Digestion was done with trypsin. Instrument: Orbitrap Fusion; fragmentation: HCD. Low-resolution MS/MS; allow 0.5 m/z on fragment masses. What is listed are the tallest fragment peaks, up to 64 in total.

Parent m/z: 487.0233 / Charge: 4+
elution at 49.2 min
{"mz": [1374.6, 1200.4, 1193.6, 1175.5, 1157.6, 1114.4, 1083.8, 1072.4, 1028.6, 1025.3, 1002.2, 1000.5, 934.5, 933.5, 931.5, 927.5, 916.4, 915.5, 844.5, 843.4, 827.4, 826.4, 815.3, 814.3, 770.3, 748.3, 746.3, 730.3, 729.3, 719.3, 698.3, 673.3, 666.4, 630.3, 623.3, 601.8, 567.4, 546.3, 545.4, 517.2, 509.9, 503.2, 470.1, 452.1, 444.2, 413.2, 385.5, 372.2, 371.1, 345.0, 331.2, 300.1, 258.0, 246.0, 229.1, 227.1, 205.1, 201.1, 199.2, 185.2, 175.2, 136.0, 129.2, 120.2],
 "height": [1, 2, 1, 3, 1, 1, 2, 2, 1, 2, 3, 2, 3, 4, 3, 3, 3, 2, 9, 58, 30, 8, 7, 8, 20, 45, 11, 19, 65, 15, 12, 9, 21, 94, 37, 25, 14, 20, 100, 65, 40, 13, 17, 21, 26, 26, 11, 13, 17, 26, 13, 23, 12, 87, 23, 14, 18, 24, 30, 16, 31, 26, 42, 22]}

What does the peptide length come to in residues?
Peptide length = 17 residues.

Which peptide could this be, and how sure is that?
KYPPQEIAMATVTALRR
Probability: 99%

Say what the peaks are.
y10++ 545.4
y9++ 509.9
y1 175.2
y15++ 827.4
y3 or y8++ 444.2
imm Y 136.0
y11++ 601.8
y12++ 666.4
b3-H2O 371.1
y2 331.2
b8 927.5
y9-H2O 1000.5

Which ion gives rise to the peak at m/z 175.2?
The peak at m/z 175.2 is y1: the last residue (R), charge 1+.

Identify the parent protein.
Fructose-bisphosphate aldolase (aldoa.L, Q3KPP7), residues 243 to 259; it is shared, with other genes numbering 2.

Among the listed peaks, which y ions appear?
y1, y2, y9, y10, y11, y12 and y15.